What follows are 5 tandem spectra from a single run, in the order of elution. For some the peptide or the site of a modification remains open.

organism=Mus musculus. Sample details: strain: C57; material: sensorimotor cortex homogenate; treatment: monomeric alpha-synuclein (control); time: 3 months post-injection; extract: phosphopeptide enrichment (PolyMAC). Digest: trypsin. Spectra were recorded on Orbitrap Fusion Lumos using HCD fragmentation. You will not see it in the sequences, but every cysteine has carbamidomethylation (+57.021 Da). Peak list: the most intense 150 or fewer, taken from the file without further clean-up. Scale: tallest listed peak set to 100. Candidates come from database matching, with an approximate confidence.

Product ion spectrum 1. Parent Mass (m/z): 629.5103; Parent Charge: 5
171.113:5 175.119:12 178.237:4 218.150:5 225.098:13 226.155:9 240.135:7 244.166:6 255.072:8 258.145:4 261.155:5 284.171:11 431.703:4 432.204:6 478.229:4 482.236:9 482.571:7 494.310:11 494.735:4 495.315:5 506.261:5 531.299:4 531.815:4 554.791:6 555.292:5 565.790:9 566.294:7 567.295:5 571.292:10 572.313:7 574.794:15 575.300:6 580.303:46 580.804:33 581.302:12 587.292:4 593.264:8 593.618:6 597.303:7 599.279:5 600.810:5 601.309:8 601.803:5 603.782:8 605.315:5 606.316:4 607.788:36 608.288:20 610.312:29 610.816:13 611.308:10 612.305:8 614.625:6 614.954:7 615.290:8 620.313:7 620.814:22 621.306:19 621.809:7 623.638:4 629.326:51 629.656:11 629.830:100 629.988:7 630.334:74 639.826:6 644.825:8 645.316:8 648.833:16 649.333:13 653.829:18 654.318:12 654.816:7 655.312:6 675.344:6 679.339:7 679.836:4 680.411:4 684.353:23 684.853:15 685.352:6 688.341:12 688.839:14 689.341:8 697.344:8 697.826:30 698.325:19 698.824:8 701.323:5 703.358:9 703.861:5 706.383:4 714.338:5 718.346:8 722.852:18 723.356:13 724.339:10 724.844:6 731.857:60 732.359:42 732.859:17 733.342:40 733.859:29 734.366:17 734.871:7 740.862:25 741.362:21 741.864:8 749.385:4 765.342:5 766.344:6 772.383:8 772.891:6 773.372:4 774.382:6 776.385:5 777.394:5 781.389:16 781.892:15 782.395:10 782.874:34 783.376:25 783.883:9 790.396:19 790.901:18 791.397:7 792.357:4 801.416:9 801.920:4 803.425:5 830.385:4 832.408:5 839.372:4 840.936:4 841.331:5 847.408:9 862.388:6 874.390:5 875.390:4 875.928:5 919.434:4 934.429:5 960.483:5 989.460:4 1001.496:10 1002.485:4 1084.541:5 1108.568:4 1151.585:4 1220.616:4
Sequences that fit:
1. HSSPVGRPSVGSASSSVVASTSGSKEGS[+79.9663]PLHK, 0.65
2. HSSPVGRPSVGSASSSVVASTS[+79.9663]GSKEGSPLHK, 0.10
3. HSSPVGRPSVGSASSSVVASTSGS[+79.9663]KEGSPLHK, 0.10
Peak annotations for the first candidate: {"171.113": "internal VA", "225.098": "b2+", "240.135": "internal KE-H2O", "258.145": "internal KE", "284.171": "y2+", "494.310": "y4+", "495.315": "y4+ isotope", "554.791": "y11-H3PO4++", "555.292": "y11-H3PO4++ isotope", "565.790": "b12-H2O++", "566.294": "b12-H2O++ isotope", "574.794": "b12++", "575.300": "b12++ isotope", "601.309": "b13-H2O++", "601.803": "b13-NH3++", "603.782": "y11++", "605.315": "y12-H3PO4++", "610.312": "b13++", "610.816": "b13++ isotope", "644.825": "b14-H2O++", "645.316": "b14-NH3++", "648.833": "y13-H3PO4++", "649.333": "y13-H3PO4++ isotope", "653.829": "b14++", "684.353": "y14-H3PO4++", "684.853": "y14-H3PO4++ isotope", "685.352": "y14-H3PO4++ 2nd isotope", "688.341": "b15-H2O++", "688.839": "b15-NH3++", "689.341": "b15-NH3++ isotope", "697.344": "b15++", "697.826": "y13++", "698.325": "y13++ isotope", "698.824": "y13++ 2nd isotope", "703.358": "b7-H2O+", "724.339": "y14-H2O++", "724.844": "y14-H2O++ isotope", "731.857": "b16-H2O++", "732.359": "b16-H2O++ isotope", "732.859": "b16-H2O++ 2nd isotope", "733.342": "y14++", "740.862": "b16++", "741.362": "b16++ isotope", "741.864": "b16++ 2nd isotope", "749.385": "y7-H3PO4+", "781.389": "b17-H2O++", "781.892": "b17-H2O++ isotope", "782.395": "b17-H2O++ 2nd isotope", "782.874": "y15++", "783.376": "y15++ isotope", "783.883": "y15++ 2nd isotope", "790.396": "b17++", "790.901": "b17++ isotope", "791.397": "b17++ 2nd isotope", "832.408": "y16++", "875.928": "y17++", "919.434": "y18++", "960.483": "b21-H2O++", "989.460": "y20-H2O++", "1108.568": "y11-H3PO4+"}

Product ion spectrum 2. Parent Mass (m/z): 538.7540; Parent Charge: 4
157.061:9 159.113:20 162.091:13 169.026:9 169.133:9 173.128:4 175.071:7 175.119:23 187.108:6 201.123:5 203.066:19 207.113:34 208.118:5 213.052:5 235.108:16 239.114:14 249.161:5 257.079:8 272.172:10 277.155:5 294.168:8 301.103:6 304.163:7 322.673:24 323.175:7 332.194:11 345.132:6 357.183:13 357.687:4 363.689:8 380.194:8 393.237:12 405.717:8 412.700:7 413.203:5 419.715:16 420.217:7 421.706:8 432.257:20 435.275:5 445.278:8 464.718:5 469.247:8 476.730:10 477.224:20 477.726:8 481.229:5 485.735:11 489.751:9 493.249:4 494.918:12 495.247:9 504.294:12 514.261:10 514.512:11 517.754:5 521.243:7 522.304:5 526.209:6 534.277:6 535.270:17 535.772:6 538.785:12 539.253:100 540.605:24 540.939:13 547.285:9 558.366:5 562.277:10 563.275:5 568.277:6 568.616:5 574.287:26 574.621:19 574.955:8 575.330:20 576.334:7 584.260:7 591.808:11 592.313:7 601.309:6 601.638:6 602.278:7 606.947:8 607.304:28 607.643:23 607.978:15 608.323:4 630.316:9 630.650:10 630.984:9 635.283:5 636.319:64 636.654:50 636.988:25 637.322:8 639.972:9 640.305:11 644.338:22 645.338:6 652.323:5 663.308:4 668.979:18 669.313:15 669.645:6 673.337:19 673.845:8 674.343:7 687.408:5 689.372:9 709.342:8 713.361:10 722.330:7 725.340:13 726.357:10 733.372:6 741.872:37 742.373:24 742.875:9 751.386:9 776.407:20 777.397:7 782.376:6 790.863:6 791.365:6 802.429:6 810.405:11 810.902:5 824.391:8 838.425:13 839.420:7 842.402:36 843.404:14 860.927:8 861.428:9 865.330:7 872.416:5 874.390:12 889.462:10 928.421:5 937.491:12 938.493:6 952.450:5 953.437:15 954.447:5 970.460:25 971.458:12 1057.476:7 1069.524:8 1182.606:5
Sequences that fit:
1. FSVTHHYLVQES[+79.9663]PDKER, 0.99
Error: +3.8 ppm
Share of listed intensity explained: 35%
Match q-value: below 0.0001
Peak annotations: {"175.119": "y1+", "207.113": "a2+", "208.118": "a2+ isotope", "235.108": "b2+", "304.163": "y2+", "322.673": "y5++", "323.175": "y5++ isotope", "357.183": "y6-H3PO4++", "357.687": "y6-H3PO4++ isotope", "421.706": "y7-H3PO4++", "432.257": "y3+", "485.735": "y8-H3PO4++", "493.249": "b8++", "514.261": "parent-H3PO4++++", "514.512": "parent-H3PO4++++ isotope", "526.209": "y8-NH3++", "535.270": "y9-H3PO4++", "535.772": "y9-H3PO4++ isotope", "547.285": "y4+", "584.260": "y9++", "591.808": "y10-H3PO4++", "592.313": "y10-H3PO4++ isotope", "606.947": "y14+++", "639.972": "y15+++", "640.305": "y15+++ isotope", "644.338": "y5+", "645.338": "y5+ isotope", "668.979": "y16+++", "669.313": "y16+++ isotope", "669.645": "y16+++ 2nd isotope", "673.337": "y11-H3PO4++", "709.342": "b6+", "713.361": "y6-H3PO4+", "722.330": "y11++", "741.872": "y12-H3PO4++", "742.373": "y12-H3PO4++ isotope", "742.875": "y12-H3PO4++ 2nd isotope", "790.863": "y12++", "791.365": "y12++ isotope", "810.405": "y13-H3PO4++", "810.902": "y13-H3PO4++ isotope", "842.402": "y7-H3PO4+", "843.404": "y7-H3PO4+ isotope", "860.927": "y14-H3PO4++", "861.428": "y14-H3PO4++ isotope", "872.416": "b7+", "970.460": "y8-H3PO4+", "971.458": "y8-H3PO4+ isotope", "1069.524": "y9-H3PO4+", "1182.606": "y10-H3PO4+"}
Probable second peptide in the scan: RHVFGESDELIGQK (3+, m/z 538.95): b2+ 294.168, y3+ 332.194, b3+ 393.237, y4+ 445.278, y5+ 558.366, y6+ 687.408, y7+ 802.429, y8+ 889.462, b9+ 1057.476

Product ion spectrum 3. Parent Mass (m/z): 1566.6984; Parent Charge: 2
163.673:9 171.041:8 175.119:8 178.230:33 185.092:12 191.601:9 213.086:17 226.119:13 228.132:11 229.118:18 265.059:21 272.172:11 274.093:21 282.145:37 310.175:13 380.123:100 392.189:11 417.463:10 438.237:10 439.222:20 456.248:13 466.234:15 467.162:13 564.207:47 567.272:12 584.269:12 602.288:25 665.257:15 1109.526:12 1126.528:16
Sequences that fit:
1. QVVEYYASQGIS[+79.9663]PGAPRPSTPAMTPSPS[+79.9663]P, 0.35
2. QVVEYYASQGISPGAPRPST[+79.9663]PAMTPSPS[+79.9663]P, 0.20
3. QVVEYYASQGISPGAPRPS[+79.9663]TPAMTPSPS[+79.9663]P, 0.10
4. QVVEYYAS[+79.9663]QGISPGAPRPSTPAMTPSPS[+79.9663]P, 0.10
5. something else, 0.25
Peak annotations for the first candidate: {"185.092": "y2-H3PO4+", "226.119": "internal PGA", "228.132": "b2+", "229.118": "internal VE", "265.059": "y2-H2O+", "282.145": "y3-H3PO4+", "310.175": "b3-NH3+", "380.123": "y3+", "438.237": "b4-H2O+", "439.222": "b4-NH3+", "456.248": "b4+", "466.234": "y5-H3PO4+", "467.162": "y4+", "564.207": "y5+", "567.272": "y6-H3PO4+", "602.288": "b5-NH3+", "665.257": "y6+"}

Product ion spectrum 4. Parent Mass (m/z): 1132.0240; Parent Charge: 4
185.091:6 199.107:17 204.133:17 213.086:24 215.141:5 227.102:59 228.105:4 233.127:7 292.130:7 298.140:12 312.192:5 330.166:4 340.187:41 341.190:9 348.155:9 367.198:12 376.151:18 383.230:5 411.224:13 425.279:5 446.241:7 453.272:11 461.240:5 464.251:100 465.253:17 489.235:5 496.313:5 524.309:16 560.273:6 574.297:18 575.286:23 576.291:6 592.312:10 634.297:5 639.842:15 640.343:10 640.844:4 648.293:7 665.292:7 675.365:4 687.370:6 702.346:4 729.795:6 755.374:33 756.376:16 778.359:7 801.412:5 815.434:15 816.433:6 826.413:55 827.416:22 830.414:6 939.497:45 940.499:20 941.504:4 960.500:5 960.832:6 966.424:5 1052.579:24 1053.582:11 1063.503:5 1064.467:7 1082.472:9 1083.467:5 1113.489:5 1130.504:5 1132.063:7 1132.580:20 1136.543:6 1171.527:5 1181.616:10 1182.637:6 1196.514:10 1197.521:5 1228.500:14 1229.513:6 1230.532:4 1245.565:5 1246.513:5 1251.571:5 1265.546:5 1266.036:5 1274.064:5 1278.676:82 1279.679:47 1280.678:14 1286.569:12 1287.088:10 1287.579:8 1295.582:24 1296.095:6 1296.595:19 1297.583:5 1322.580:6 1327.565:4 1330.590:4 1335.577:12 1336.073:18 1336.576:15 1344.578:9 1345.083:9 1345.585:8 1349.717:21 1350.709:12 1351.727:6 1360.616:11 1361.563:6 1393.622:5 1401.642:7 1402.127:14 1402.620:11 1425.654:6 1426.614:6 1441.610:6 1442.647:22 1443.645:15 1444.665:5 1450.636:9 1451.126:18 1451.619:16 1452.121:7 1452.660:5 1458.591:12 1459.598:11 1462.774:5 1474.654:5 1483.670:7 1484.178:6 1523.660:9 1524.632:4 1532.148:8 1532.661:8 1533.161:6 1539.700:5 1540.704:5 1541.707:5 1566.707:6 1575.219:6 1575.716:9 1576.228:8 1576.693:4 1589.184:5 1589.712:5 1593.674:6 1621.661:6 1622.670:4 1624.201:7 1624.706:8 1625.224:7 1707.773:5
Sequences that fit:
1. ITDFGMCKENVFPGS[+79.9663]TTRTFCGTPDYIAPEIIAYQPYGK, 0.35
2. ITDFGMCKENVFPGST[+79.9663]TRTFCGTPDYIAPEIIAYQPYGK, 0.20
3. ITDFGMCKENVFPGSTT[+79.9663]RTFCGTPDYIAPEIIAYQPYGK, 0.20
4. ITDFGMCKENVFPGSTTRT[+79.9663]FCGTPDYIAPEIIAYQPYGK, 0.15
5. something else, 0.10
Peak annotations for the first candidate: {"185.091": "internal PD-CO", "199.107": "internal TP", "204.133": "y2+", "213.086": "internal PD", "215.141": "b2+", "227.102": "internal PE", "228.105": "internal PE isotope", "292.130": "internal YQ", "298.140": "internal APE", "330.166": "b3+", "340.187": "internal PEI", "341.190": "internal PEI isotope", "367.198": "y3+", "376.151": "internal PDY", "411.224": "internal IAPE", "446.241": "y4-H2O+", "453.272": "internal PEII", "464.251": "y4+", "465.253": "y4+ isotope", "489.235": "internal PDYI", "524.309": "internal PEIIA", "560.273": "internal PDYIA", "575.286": "y5-NH3+", "576.291": "y5-NH3+ isotope", "592.312": "y5+", "639.842": "y11++", "640.343": "y11++ isotope", "640.844": "y11++ 2nd isotope", "648.293": "b11++", "665.292": "b6+", "675.365": "y12++", "687.370": "internal PEIIAY", "755.374": "y6+", "756.376": "y6+ isotope", "826.413": "y7+", "827.416": "y7+ isotope", "939.497": "y8+", "940.499": "y8+ isotope", "941.504": "y8+ 2nd isotope", "1052.579": "y9+", "1053.582": "y9+ isotope", "1064.467": "b9-H2O+", "1082.472": "b9+", "1083.467": "b9+ isotope", "1136.543": "b20-H3PO4++", "1181.616": "y10+", "1196.514": "b10+", "1197.521": "b10+ isotope", "1265.546": "b21++", "1278.676": "y11+", "1279.679": "y11+ isotope", "1280.678": "y11+ 2nd isotope", "1295.582": "b11+", "1296.595": "b11+ isotope", "1335.577": "b23-H2O++", "1336.073": "b23-H2O++ isotope", "1336.576": "b23-H2O++ 2nd isotope", "1344.578": "b23++", "1345.083": "b23++ isotope", "1345.585": "b23++ 2nd isotope", "1349.717": "y12+", "1350.709": "y12+ isotope", "1401.642": "b25-H3PO4++", "1441.610": "b25-H2O++", "1442.647": "b12+", "1443.645": "b12+ isotope", "1532.148": "b26++", "1532.661": "b26++ isotope", "1533.161": "b26++ 2nd isotope", "1539.700": "b13+", "1540.704": "b13+ isotope", "1541.707": "b13+ 2nd isotope", "1575.219": "b28-H3PO4++", "1575.716": "b28-H3PO4++ isotope", "1576.228": "b28-H3PO4++ 2nd isotope", "1624.201": "b28++", "1624.706": "b28++ isotope"}

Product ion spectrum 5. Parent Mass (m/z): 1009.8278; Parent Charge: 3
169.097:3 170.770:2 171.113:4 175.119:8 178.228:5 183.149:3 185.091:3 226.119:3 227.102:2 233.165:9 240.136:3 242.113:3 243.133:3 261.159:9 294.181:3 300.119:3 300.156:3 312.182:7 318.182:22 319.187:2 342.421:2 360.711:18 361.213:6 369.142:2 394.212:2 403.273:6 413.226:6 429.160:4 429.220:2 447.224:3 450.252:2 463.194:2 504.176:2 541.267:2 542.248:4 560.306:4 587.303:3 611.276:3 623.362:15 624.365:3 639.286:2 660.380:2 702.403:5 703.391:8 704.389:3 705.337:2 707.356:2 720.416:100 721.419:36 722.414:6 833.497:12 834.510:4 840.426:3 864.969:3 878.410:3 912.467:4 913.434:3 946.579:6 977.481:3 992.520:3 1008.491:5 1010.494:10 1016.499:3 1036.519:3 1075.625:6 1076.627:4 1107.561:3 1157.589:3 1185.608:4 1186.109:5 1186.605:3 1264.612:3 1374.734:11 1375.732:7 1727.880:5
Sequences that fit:
1. LFGLEGPGSASSVGGGLS[+79.9663]PSDELLPPLTHR, 0.85
2. something else, 0.15
Error: -4.4 ppm
Share of listed intensity explained: 75%
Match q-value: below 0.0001
Peak annotations: {"171.113": "internal GL", "175.119": "y1+", "185.091": "internal PS", "233.165": "a2+", "242.113": "internal PGS", "243.133": "internal LE", "261.159": "b2+", "300.119": "internal PSD", "300.156": "internal GLE", "312.182": "y2+", "318.182": "b3+", "319.187": "b3+ isotope", "360.711": "y6++", "361.213": "y6++ isotope", "413.226": "y3+", "429.160": "internal PSDE", "447.224": "internal FGLE", "542.248": "internal PSDEL", "560.306": "b5+", "623.362": "y5+", "624.365": "y5+ isotope", "702.403": "y6-H2O+", "703.391": "y6-NH3+", "704.389": "y6-NH3+ isotope", "720.416": "y6+", "721.419": "y6+ isotope", "833.497": "y7+", "840.426": "b9-H2O+", "913.434": "y17++", "946.579": "y8+", "1016.499": "b11+", "1075.625": "y9+", "1076.627": "y9+ isotope", "1185.608": "y25-H3PO4++", "1186.109": "y25-H3PO4++ isotope", "1186.605": "y25-H3PO4++ 2nd isotope", "1374.734": "y12+", "1375.732": "y12+ isotope"}